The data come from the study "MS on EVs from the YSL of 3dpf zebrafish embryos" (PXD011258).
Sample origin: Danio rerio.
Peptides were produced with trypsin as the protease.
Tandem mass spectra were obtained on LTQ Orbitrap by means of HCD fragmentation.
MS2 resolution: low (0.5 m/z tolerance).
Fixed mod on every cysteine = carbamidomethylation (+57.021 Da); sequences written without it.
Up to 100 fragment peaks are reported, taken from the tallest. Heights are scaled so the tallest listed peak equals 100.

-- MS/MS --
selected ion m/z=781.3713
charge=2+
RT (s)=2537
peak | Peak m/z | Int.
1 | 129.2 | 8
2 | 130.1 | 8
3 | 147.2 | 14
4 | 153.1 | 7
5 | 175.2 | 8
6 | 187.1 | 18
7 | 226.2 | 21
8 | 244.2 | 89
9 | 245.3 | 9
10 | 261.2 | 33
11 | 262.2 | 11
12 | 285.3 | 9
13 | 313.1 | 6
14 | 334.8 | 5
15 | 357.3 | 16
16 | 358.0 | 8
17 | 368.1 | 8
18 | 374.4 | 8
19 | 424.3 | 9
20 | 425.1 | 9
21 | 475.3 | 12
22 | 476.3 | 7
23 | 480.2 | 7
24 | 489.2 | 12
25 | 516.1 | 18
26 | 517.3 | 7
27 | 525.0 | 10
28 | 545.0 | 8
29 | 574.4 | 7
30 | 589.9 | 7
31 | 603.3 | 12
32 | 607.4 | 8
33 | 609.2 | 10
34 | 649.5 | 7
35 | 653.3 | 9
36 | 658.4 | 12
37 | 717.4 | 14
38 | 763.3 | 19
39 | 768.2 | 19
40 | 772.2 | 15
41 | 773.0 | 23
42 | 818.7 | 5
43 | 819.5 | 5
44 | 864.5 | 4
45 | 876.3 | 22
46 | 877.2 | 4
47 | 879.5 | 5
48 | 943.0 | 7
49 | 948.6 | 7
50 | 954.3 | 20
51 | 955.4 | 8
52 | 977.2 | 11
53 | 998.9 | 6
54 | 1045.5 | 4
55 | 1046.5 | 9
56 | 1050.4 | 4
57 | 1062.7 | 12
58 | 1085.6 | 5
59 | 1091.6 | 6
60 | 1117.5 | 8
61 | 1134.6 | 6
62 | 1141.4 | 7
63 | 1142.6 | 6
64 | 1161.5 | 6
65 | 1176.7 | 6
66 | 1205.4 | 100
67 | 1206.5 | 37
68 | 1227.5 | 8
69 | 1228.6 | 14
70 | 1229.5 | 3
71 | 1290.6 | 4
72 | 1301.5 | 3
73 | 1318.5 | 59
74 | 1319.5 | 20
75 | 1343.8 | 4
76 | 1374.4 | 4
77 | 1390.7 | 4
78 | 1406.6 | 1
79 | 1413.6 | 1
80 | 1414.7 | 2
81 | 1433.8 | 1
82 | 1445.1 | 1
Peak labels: a(1) or y(1)-H2O (129.2), y(1) (147.2), y(2)-H2O (226.2), y(2) (244.2), y(3) (357.3), b(9) 2+ (489.2), b(4) (516.1), b(4) isotope (517.3), b(11) 2+ (603.3), p-H2O 2+ (772.2), b(8) (876.3), b(8) isotope (877.2), b(9) (977.2), y(10) (1046.5), y(11) (1161.5), b(11) (1205.4), b(11) isotope (1206.5), a(12) (1290.6), b(12)-NH3 (1301.5), b(12) (1318.5), b(12) isotope (1319.5)
Candidate peptides:
- REDDGTSDTIDIPK (confidence 0.99)
Modifications: none
Theoretical neutral mass: 1560.7267 Da
Precursor error: +0.8 ppm
Bonds covered: 7 of 13
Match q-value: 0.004
Source protein: Catenin delta-1 isoform X1 (ctnnd1, A0A8M9Q686)
Protein positions: 625-638
Protein's organism: Danio rerio
Residues the ladder does not order: R1-D3, G5-D8, I10-D11